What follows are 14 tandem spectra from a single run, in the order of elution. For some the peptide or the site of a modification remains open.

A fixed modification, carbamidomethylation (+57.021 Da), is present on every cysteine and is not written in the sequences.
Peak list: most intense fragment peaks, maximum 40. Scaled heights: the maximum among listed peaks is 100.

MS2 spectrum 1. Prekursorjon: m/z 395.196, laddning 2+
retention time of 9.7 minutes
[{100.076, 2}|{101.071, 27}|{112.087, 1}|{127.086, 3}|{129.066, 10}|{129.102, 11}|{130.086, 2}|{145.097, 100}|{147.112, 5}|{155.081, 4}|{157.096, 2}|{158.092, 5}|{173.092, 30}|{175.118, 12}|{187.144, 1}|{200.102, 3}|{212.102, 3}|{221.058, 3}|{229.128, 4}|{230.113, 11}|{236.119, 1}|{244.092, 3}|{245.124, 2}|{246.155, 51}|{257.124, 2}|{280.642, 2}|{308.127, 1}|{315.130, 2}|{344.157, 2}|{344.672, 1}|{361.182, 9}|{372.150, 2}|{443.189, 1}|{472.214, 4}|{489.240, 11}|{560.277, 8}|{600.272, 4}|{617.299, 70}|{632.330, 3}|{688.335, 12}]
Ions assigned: y1 = 175.118; y2 = 246.155; y3 = 361.182; y4 = 489.240; y4 2+ = 245.124; y5 = 560.277; y5 2+ = 280.642; y6 = 617.299; y7 = 688.335; y7 2+ = 344.672; b2 = 173.092; b3 = 230.113; y1-NH3 = 158.092; y2-NH3 = 229.128; y3-NH3 = 344.157; y4-NH3 = 472.214; y4-H2O 2+ = 236.119; y6-NH3 = 600.272; b2-H2O = 155.081; b3-H2O = 212.102; a2 = 145.097; internal AG = 129.066; internal AQ = 200.102; internal QD = 244.092; internal GAQ = 257.124; internal AQD = 315.130; internal GAQD = 372.150; imm. Q = 101.071; imm. R-NH3 = 112.087
Proposed sequence: TAGAQDAR, probability 0.99
Explained intensity: 92%
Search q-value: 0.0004

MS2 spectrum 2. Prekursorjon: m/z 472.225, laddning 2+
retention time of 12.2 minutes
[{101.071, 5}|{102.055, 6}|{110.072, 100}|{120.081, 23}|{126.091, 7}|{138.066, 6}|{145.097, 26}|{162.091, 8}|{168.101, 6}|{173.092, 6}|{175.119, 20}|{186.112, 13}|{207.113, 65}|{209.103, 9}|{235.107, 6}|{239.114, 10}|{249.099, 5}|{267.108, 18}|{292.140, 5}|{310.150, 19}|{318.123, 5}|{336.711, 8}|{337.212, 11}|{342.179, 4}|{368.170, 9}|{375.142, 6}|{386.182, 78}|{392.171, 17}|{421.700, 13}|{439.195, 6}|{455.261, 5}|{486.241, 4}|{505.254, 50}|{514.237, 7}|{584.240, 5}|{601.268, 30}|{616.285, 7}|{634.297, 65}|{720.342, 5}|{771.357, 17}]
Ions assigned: y1 = 175.119; y3 = 392.171; y4 = 505.254; y5 = 634.297; y6 = 771.357; y6 2+ = 386.182; y7 2+ = 421.700; b2 = 173.092; b3 = 310.150; b4 = 439.195; y2-NH3 = 318.123; y3-NH3 = 375.142; y5-H2O = 616.285; b3-H2O = 292.140; a2 = 145.097; internal AH = 209.103; internal HE-CO = 239.114; internal HE-H2O = 249.099; internal HE = 267.108; imm. E = 102.055; imm. H = 110.072
Proposed sequence: TAHELGCR, probability 0.99
Explained intensity: 68%
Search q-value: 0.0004

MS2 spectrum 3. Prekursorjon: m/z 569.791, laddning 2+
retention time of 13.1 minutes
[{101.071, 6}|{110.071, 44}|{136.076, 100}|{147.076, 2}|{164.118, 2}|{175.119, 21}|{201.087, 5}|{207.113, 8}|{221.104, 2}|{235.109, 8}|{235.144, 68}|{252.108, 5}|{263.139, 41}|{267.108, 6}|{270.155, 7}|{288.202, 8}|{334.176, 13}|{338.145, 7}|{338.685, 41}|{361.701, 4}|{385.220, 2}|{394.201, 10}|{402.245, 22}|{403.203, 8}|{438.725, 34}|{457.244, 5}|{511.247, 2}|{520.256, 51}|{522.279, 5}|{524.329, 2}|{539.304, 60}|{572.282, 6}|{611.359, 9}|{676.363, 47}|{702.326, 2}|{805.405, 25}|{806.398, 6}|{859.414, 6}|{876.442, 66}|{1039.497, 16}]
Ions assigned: y1 = 175.119; y2 = 288.202; y3 = 402.245; y4 = 539.304; y4 2+ = 270.155; y5 = 676.363; y5 2+ = 338.685; y6 = 805.405; y6 2+ = 403.203; y7 = 876.442; y7 2+ = 438.725; y8 = 1039.497; y8 2+ = 520.256; b2 = 263.139; b3 = 334.176; y3-NH3 = 385.220; y4-NH3 = 522.279; y6-H2O 2+ = 394.201; y7-NH3 = 859.414; y8-H2O 2+ = 511.247; a2 = 235.144; internal AE = 201.087; internal YA-CO = 207.113; internal YA = 235.109; internal HN = 252.108; internal EH = 267.108; internal AEH = 338.145; imm. H = 110.071; imm. Y = 136.076
Proposed sequence: VYAEHHNIR, probability 0.99
Explained intensity: 94%
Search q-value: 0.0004

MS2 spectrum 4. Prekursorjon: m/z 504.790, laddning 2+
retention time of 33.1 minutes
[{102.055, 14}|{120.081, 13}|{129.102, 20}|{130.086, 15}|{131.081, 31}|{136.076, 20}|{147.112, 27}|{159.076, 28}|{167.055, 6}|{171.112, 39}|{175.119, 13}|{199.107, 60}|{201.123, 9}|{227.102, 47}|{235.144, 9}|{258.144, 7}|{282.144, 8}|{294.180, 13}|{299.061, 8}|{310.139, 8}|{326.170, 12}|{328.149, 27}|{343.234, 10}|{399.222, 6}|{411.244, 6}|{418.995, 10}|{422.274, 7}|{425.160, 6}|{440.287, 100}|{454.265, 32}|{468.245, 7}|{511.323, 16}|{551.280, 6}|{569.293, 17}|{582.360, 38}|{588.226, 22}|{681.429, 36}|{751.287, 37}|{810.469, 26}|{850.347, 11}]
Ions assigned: y1 = 147.112; y3 = 343.234; y4 = 440.287; y5 = 511.323; y6 = 582.360; y7 = 681.429; y8 = 810.469; y9 2+ = 454.265; b2 = 199.107; b3 = 328.149; b6 = 569.293; y1-H2O = 129.102; y1-NH3 = 130.086; y4-H2O = 422.274; b3-H2O = 310.139; b6-H2O = 551.280; a2 = 171.112; internal PE = 227.102; internal PPV = 294.180; internal PEV = 326.170; internal PEVAA = 468.245; imm. E = 102.055
Proposed sequence: TPEVAAPPVK, probability 0.99
Explained intensity: 70%
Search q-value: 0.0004

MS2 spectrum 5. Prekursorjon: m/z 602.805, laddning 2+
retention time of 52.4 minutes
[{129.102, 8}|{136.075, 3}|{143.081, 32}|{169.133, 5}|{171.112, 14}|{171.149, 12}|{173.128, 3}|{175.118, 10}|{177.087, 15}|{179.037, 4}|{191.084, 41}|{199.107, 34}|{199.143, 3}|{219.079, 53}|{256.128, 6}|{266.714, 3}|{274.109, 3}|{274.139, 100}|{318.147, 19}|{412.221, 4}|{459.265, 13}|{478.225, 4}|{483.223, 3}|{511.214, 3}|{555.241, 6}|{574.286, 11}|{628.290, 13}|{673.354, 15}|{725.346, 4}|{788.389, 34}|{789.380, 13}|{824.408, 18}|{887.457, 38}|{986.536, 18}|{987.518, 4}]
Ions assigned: y1 = 175.118; y4 = 459.265; y5 = 574.286; y6 = 673.354; y7 = 788.389; y8 = 887.457; y9 = 986.536; b2 = 219.079; b3 = 318.147; a2 = 191.084; internal AV = 171.112; internal VV-CO = 171.149; internal VV = 199.143
Proposed sequence: SMVVDVDNAVR, probability 0.99
Explained intensity: 49%
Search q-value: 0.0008

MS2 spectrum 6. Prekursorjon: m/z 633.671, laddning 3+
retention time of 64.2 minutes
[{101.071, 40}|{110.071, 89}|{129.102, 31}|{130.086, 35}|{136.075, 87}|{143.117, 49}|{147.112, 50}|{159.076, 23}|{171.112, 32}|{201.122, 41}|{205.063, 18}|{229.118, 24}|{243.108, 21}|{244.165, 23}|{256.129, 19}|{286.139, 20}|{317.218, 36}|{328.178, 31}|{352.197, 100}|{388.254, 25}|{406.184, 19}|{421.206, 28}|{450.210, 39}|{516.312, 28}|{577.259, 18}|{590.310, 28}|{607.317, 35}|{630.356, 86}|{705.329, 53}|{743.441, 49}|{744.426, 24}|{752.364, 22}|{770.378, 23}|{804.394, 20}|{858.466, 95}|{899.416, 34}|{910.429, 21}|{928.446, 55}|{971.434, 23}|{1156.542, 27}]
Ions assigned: y1 = 147.112; y3 = 317.218; y4 = 388.254; y5 = 516.312; y6 = 630.356; y7 = 743.441; y8 = 858.466; b3 = 352.197; b6 = 607.317; b7 = 770.378; b9 = 928.446; y1-H2O = 129.102; y1-NH3 = 130.086; b7-H2O = 752.364; internal GL-CO = 143.117; internal AS = 159.076; internal GL = 171.112; internal LD-CO = 201.122; internal LD = 229.118; internal NQ = 243.108; internal PAS = 256.129; internal GLD = 286.139; internal PASYTG = 577.259; imm. Q = 101.071; imm. H = 110.071; imm. Y = 136.075
Proposed sequence: TLHPASYTGLDLNQAGIK, probability 0.99
Explained intensity: 74%
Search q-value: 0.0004

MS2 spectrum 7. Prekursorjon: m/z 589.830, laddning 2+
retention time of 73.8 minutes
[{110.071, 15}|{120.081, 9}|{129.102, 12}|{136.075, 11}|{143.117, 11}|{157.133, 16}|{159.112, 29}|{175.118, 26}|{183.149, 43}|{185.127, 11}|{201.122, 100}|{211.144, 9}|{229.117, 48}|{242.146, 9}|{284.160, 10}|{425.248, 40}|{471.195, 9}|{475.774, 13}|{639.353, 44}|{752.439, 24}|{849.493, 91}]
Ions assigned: y1 = 175.118; y5 = 639.353; y6 = 752.439; y7 = 849.493; y7 2+ = 425.248; y8 2+ = 475.774; b2 = 229.117; a2 = 201.122; internal PL-CO = 183.149; internal PL = 211.144; imm. H = 110.071
Proposed sequence: DLTPLDLVHR, probability 0.99
Explained intensity: 78%
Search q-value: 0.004

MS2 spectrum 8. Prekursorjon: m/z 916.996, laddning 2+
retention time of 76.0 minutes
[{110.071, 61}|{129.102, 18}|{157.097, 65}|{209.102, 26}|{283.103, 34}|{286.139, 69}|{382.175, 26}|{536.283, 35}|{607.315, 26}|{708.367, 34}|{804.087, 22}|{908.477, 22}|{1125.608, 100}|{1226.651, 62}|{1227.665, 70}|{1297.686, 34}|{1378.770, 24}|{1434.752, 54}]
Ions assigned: y10 = 1125.608; y11 = 1226.651; y12 = 1297.686; y13 = 1434.752; b2 = 157.097; b3 = 286.139; b5 = 536.283; b6 = 607.315; b7 = 708.367; a2 = 129.102; precursor-NH3 2+ = 908.477; internal HA = 209.102; imm. H = 110.071; y11 iso1 = 1227.665
Proposed sequence: GVEIHATPELAQLEIGR, probability 0.90
Explained intensity: 86%
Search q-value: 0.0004

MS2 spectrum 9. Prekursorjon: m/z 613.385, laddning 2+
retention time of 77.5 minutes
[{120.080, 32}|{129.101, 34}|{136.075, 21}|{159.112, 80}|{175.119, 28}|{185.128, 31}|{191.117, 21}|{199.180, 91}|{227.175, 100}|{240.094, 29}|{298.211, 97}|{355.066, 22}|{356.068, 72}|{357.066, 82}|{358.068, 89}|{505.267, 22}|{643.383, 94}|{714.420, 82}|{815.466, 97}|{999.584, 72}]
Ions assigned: y1 = 175.119; y6 = 643.383; y7 = 714.420; y8 = 815.466; y10 = 999.584; b2 = 227.175; b3 = 298.211; a2 = 199.180; internal LA = 185.128
Proposed sequence: LLALTAGVIQAR, probability 0.99
Explained intensity: 58%
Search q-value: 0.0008

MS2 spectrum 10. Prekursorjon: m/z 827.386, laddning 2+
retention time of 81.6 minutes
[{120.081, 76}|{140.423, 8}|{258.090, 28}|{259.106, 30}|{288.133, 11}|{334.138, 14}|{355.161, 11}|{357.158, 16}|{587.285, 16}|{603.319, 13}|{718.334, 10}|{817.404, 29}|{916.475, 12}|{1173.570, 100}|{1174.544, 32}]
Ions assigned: y6 = 603.319; y7 = 718.334; y8 = 817.404; y9 = 916.475; y11 = 1173.570; y11 2+ = 587.285; b3 = 334.138; b2-H2O = 259.106; internal PC = 258.090; internal PCV = 357.158; imm. F = 120.081
Proposed sequence: EFGFPCVVDAQGATR, probability 0.90
Explained intensity: 85%
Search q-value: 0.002

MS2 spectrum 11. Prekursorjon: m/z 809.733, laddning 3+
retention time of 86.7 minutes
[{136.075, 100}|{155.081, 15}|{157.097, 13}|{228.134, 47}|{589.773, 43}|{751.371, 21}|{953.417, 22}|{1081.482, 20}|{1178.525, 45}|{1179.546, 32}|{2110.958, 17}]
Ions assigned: y7 = 751.371; y9 = 953.417; y11 = 1081.482; y12 = 1178.525; y12 2+ = 589.773; b3 = 228.134; internal PG = 155.081; imm. Y = 136.075
Proposed sequence: GGLLYVEPVYASPGASDAASSYPR, probability 0.60 / none of these, probability 0.40

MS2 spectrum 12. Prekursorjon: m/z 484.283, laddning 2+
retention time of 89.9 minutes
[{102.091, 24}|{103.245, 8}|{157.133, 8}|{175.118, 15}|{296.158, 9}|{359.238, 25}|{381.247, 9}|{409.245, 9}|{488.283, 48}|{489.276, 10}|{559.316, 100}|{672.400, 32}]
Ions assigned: y1 = 175.118; y3 = 359.238; y4 = 488.283; y5 = 559.316; y6 = 672.400; b3 = 296.158; b4 = 409.245; a4 = 381.247
Proposed sequence: [Gln->pyro-Glu]-QALLAEAIR, probability 0.99
Explained intensity: 83%
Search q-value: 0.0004

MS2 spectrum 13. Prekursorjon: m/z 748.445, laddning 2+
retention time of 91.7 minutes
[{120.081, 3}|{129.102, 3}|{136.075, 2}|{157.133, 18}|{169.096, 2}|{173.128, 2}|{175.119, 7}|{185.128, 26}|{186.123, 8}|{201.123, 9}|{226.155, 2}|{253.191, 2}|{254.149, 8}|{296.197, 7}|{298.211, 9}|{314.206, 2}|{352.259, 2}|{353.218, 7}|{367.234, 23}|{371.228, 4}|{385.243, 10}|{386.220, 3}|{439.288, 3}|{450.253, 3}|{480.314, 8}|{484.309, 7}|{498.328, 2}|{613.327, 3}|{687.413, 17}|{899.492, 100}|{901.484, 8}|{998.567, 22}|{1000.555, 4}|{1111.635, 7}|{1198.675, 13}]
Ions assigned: y1 = 175.119; y6 = 687.413; y8 = 899.492; y8 2+ = 450.253; y9 = 998.567; y10 = 1111.635; y11 = 1198.675; b2 = 185.128; b3 = 298.211; b4 = 385.243; b5 = 498.328; b4-H2O = 367.234; b5-H2O = 480.314; a2 = 157.133; internal LS-CO = 173.128; internal LS = 201.123; internal LLS-H2O = 296.197; internal LLS = 314.206
Proposed sequence: ALLSLVPDQATVLR, probability 0.99
Explained intensity: 80%
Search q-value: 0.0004

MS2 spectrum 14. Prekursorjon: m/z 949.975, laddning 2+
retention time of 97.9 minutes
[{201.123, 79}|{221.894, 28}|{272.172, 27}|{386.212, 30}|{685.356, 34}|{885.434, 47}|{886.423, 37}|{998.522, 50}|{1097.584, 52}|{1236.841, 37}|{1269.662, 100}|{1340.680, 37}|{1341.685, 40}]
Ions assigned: y2 = 272.172; y3 = 386.212; y6 = 685.356; y8 = 885.434; y9 = 998.522; y10 = 1097.584; y12 = 1269.662; a2 = 201.123
Proposed sequence: DLSNEATAVIAEIGENPR, probability 0.90
Explained intensity: 70%
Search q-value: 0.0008

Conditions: Sample conditions: organism: Mycobacterium smegmatis; material: cell lysate immunoprecipitate; treatment: anti-FLAG pull-down; time: 12 h growth. Proteins were proteolysed with trypsin. MS2 spectra: HCD, acquired on orbitrap.